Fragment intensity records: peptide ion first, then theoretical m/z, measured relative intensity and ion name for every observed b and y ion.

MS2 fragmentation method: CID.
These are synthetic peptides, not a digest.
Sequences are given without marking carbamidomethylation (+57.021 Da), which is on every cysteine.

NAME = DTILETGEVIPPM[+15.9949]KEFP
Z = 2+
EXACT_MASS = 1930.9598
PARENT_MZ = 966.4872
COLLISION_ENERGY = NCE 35
• 330.166 [1] "b3"
• 392.182 [1] "y3"
• 443.250 [1] "b4"
• 487.754 [1] "y8 2+"
• 520.277 [1] "y4"
• 572.293 [2] "b5"
• 630.321 [1] "y11 2+"
• 667.312 [1] "y5"
• 673.340 [1] "b6"
• 730.362 [1] "b7"
• 745.366 [1] "y13 2+"
• 764.365 [3] "y6"
• 770.900 [1] "b14 2+"
• 801.908 [2] "y14 2+"
• 835.421 [21] "b15 2+"
• 858.450 [1] "y15 2+"
• 859.404 [5] "b8"
• 861.417 [59] "y7"
• 908.956 [100] "b16 2+"
• 908.974 [100] "y16 2+"
• 958.473 [1] "b9"
• 974.502 [1] "y8"
• 1071.557 [48] "b10"
• 1073.570 [2] "y9"
• 1168.610 [2] "b11"
• 1202.613 [1] "y10"
• 1259.634 [1] "y11"
• 1265.662 [1] "b12"
• 1360.682 [2] "y12"
• 1412.698 [1] "b13"
• 1489.724 [1] "y13"
• 1540.793 [1] "b14"
• 1602.808 [1] "y14"
• 1669.835 [4] "b15"
• 1715.892 [1] "y15"
• 1816.904 [1] "b16"
• 1816.940 [1] "y16"
$$$$

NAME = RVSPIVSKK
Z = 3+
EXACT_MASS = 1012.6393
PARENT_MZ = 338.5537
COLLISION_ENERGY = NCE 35
• 138.108 [1] "y2 2+"
• 147.113 [4] "y1"
• 172.108 [1] "b3 2+"
• 181.624 [1] "y3 2+"
• 220.634 [18] "b4 2+"
• 231.158 [21] "y4 2+"
• 256.177 [4] "b2"
• 275.208 [4] "y2"
• 277.176 [4] "b5 2+"
• 287.700 [1] "y5 2+"
• 326.711 [8] "b6 2+"
• 343.209 [28] "b3"
• 362.240 [36] "y3"
• 370.227 [1] "b7 2+"
• 379.742 [1] "y7 2+"
• 429.276 [2] "y8 2+"
• 434.274 [3] "b8 2+"
• 440.262 [18] "b4"
• 461.308 [100] "y4"
• 553.346 [32] "b5"
• 574.392 [3] "y5"
• 652.414 [2] "b6"
• 671.445 [1] "y6"
• 739.446 [1] "b7"
• 758.477 [1] "y7"
• 857.545 [1] "y8"
$$$$

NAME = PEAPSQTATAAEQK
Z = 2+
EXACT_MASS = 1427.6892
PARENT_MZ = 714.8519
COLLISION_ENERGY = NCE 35
• 227.103 [16] "b2"
• 275.171 [5] "y2"
• 298.140 [31] "b3"
• 395.193 [1] "b4"
• 404.214 [3] "y3"
• 410.214 [1] "y8 2+"
• 474.243 [1] "y9 2+"
• 475.251 [10] "y4"
• 482.225 [2] "b5"
• 517.759 [1] "y10 2+"
• 546.288 [9] "y5"
• 566.286 [20] "y11 2+"
• 601.804 [60] "y12 2+"
• 610.283 [7] "b6"
• 647.336 [13] "y6"
• 666.326 [2] "y13 2+"
• 718.373 [1] "y7"
• 782.368 [4] "b8"
• 819.421 [21] "y8"
• 883.416 [3] "b9"
• 947.479 [5] "y9"
• 954.453 [4] "b10"
• 1025.490 [4] "b11"
• 1034.511 [7] "y10"
• 1131.564 [100] "y11"
• 1154.532 [7] "b12"
• 1202.601 [27] "y12"
• 1282.591 [3] "b13"
• 1331.644 [1] "y13"
$$$$

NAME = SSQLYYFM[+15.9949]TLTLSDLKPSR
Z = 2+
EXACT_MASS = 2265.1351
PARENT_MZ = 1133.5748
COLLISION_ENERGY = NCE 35
• 359.204 [37] "y3"
• 416.214 [5] "b4"
• 487.299 [25] "y4"
• 508.790 [2] "y9 2+"
• 565.332 [2] "y10 2+"
• 579.277 [9] "b5"
• 600.383 [100] "y5"
• 689.374 [2] "y12 2+"
• 715.410 [23] "y6"
• 742.341 [10] "b6"
• 802.442 [66] "y7"
• 844.440 [14] "y14 2+"
• 889.409 [9] "b7"
• 915.526 [35] "y8"
• 925.971 [12] "y15 2+"
• 954.477 [1] "b16 2+"
• 982.514 [4] "y16 2+"
• 1016.573 [71] "y9"
• 1036.444 [8] "b8"
• 1046.519 [12] "b18 2+"
• 1046.543 [12] "y17 2+"
• 1090.059 [10] "y18 2+"
• 1129.658 [1] "y10"
• 1137.492 [2] "b9"
• 1230.705 [41] "y11"
• 1250.576 [10] "b10"
• 1351.624 [5] "b11"
• 1377.741 [29] "y12"
• 1464.708 [11] "b12"
• 1524.809 [37] "y13"
• 1551.740 [5] "b13"
• 1666.767 [10] "b14"
• 1687.872 [28] "y14"
• 1779.851 [8] "b15"
• 1850.936 [10] "y15"
• 1907.946 [5] "b16"
$$$$

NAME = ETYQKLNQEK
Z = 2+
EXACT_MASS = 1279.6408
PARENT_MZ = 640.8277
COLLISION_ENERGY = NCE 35
• 231.098 [2] "b2"
• 276.155 [10] "y2"
• 316.174 [1] "y5 2+"
• 380.222 [4] "y6 2+"
• 382.203 [1] "b6 2+"
• 394.161 [5] "b3"
• 404.214 [16] "y3"
• 439.224 [1] "b7 2+"
• 444.251 [7] "y7 2+"
• 503.254 [1] "b8 2+"
• 518.257 [69] "y4"
• 522.219 [5] "b4"
• 525.783 [100] "y8 2+"
• 567.775 [9] "b9 2+"
• 576.306 [98] "y9 2+"
• 650.314 [7] "b5"
• 759.436 [66] "y6"
• 763.398 [18] "b6"
• 877.441 [7] "b7"
• 887.495 [29] "y7"
• 1005.500 [9] "b8"
• 1050.558 [15] "y8"
• 1134.543 [18] "b9"
• 1151.605 [1] "y9"
$$$$

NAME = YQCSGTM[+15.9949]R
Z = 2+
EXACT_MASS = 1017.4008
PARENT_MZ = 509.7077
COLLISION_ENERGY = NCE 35
• 175.119 [17] "y1"
• 240.615 [3] "y4 2+"
• 284.131 [1] "y5 2+"
• 292.129 [44] "b2"
• 322.154 [4] "y2"
• 364.147 [6] "y6 2+"
• 423.202 [7] "y3"
• 428.176 [11] "y7 2+"
• 452.160 [29] "b3"
• 480.223 [7] "y4"
• 539.192 [3] "b4"
• 567.255 [23] "y5"
• 596.213 [11] "b5"
• 727.286 [100] "y6"
• 844.296 [31] "b7"
$$$$

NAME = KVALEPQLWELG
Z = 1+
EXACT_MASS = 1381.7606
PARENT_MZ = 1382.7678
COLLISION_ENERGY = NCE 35
• 412.292 [3] "b4"
• 504.245 [2] "y4"
• 541.334 [16] "b5"
• 617.329 [4] "y5"
• 638.387 [15] "b6"
• 745.388 [1] "y6"
• 766.446 [29] "b7"
• 842.441 [100] "y7"
• 879.530 [61] "b8"
• 971.483 [5] "y8"
• 1065.609 [46] "b9"
• 1084.567 [4] "y9"
• 1155.604 [2] "y10"
• 1194.652 [40] "b10"
• 1254.673 [2] "y11"
• 1307.736 [23] "b11"
$$$$

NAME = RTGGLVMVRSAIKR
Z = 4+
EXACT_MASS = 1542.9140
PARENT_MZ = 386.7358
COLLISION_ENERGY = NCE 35
• 139.438 [1] "y3 3+"
• 152.111 [1] "y2 2+"
• 158.092 [1] "b3 2+"
• 163.117 [1] "y4 3+"
• 175.119 [4] "y1"
• 192.127 [1] "y5 3+"
• 208.653 [1] "y3 2+"
• 243.145 [1] "b5 2+"
• 244.161 [1] "y6 3+"
• 244.171 [1] "y4 2+"
• 258.156 [1] "b2"
• 277.184 [1] "y7 3+"
• 292.679 [1] "b6 2+"
• 303.214 [1] "y2"
• 315.178 [1] "b3"
• 320.864 [15] "y8 3+"
• 324.192 [1] "b9 3+"
• 353.203 [1] "b10 3+"
• 353.887 [26] "y9 3+"
• 358.200 [3] "b7 2+"
• 365.738 [6] "y6 2+"
• 372.199 [10] "b4"
• 376.882 [2] "b11 3+"
• 391.581 [1] "y10 3+"
• 410.589 [1] "y11 3+"
• 414.576 [1] "b12 3+"
• 415.272 [21] "y7 2+"
• 457.275 [2] "b13 3+"
• 480.792 [100] "y8 2+"
• 485.283 [30] "b5"
• 487.335 [3] "y4"
• 529.300 [1] "b10 2+"
• 530.326 [17] "y9 2+"
• 564.819 [1] "b11 2+"
• 574.367 [1] "y5"
• 584.352 [6] "b6"
• 615.379 [1] "y11 2+"
• 621.361 [1] "b12 2+"
• 685.408 [1] "b13 2+"
• 694.414 [1] "y13 2+"
• 715.392 [1] "b7"
• 829.537 [1] "y7"
$$$$

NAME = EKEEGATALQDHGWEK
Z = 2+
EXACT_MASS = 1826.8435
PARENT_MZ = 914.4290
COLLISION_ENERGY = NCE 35
• 258.145 [1] "b2"
• 276.155 [1] "y2"
• 387.187 [7] "b3"
• 462.235 [7] "y3"
• 465.232 [1] "b9 2+"
• 516.230 [6] "b4"
• 519.256 [19] "y4"
• 529.262 [1] "b10 2+"
• 542.265 [1] "y9 2+"
• 573.251 [2] "b5"
• 592.788 [4] "y10 2+"
• 628.307 [1] "y11 2+"
• 644.289 [4] "b6"
• 655.305 [3] "b12 2+"
• 656.315 [100] "y5"
• 683.815 [2] "b13 2+"
• 721.339 [8] "y13 2+"
• 745.336 [6] "b7"
• 771.342 [27] "y6"
• 776.855 [20] "b14 2+"
• 785.860 [27] "y14 2+"
• 816.373 [10] "b8"
• 841.376 [51] "b15 2+"
• 899.401 [25] "y7"
• 929.457 [6] "b9"
• 1012.485 [41] "y8"
• 1057.516 [10] "b10"
• 1083.522 [39] "y9"
• 1172.543 [69] "b11"
• 1184.569 [43] "y10"
• 1255.607 [12] "y11"
• 1309.602 [11] "b12"
• 1312.628 [44] "y12"
• 1366.623 [4] "b13"
• 1441.671 [15] "y13"
• 1552.703 [12] "b14"
• 1570.713 [7] "y14"
• 1681.745 [4] "b15"
• 1698.808 [1] "y15"
$$$$

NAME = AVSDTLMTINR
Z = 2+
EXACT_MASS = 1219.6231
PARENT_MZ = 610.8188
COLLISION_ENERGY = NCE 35
• 171.113 [1] "b2"
• 175.119 [2] "y1"
• 258.145 [4] "b3"
• 289.162 [24] "y2"
• 373.172 [7] "b4"
• 374.213 [2] "y6 2+"
• 402.246 [29] "y3"
• 474.219 [19] "b5"
• 482.250 [2] "y8 2+"
• 503.294 [74] "y4"
• 525.766 [34] "y9 2+"
• 575.300 [6] "y10 2+"
• 587.304 [61] "b6"
• 634.334 [100] "y5"
• 718.344 [34] "b7"
• 747.418 [35] "y6"
• 819.392 [14] "b8"
• 848.466 [17] "y7"
• 932.476 [9] "b9"
• 963.493 [11] "y8"
• 1046.519 [5] "b10"
• 1050.525 [62] "y9"
• 1149.593 [1] "y10"
$$$$

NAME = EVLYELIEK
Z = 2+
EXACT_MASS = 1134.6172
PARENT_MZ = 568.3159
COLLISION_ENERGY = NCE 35
• 229.118 [8] "b2"
• 276.155 [13] "y2"
• 316.187 [1] "y5 2+"
• 342.202 [4] "b3"
• 389.239 [17] "y3"
• 397.718 [2] "y6 2+"
• 454.260 [40] "y7 2+"
• 502.324 [40] "y4"
• 505.266 [3] "b4"
• 631.366 [100] "y5"
• 634.308 [1] "b5"
• 747.392 [2] "b6"
• 794.429 [69] "y6"
• 860.476 [2] "b7"
• 907.513 [33] "y7"
• 989.519 [2] "b8"
• 1006.582 [1] "y8"
$$$$